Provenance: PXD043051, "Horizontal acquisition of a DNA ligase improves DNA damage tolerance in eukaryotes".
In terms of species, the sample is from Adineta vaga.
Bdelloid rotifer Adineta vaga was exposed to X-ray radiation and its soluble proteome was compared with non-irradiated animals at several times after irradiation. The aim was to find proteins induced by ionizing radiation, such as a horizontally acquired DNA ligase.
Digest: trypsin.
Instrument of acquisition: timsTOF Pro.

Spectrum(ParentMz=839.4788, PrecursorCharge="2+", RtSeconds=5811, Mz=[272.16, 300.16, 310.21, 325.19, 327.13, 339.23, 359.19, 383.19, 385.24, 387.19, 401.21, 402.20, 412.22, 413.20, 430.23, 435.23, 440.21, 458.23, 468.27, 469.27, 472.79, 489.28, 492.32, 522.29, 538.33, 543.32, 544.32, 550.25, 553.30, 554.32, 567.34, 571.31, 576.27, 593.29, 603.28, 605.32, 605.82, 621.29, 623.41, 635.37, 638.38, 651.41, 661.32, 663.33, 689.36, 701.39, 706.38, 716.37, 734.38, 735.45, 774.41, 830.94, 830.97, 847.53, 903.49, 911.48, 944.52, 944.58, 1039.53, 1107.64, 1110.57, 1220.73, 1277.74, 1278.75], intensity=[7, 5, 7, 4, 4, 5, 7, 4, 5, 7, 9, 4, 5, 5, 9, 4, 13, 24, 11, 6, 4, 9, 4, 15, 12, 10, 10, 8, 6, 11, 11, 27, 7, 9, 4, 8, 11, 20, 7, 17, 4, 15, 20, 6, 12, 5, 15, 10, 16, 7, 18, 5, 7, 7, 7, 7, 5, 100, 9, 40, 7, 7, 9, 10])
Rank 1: no reliable match
Observed mass: 1676.943 Da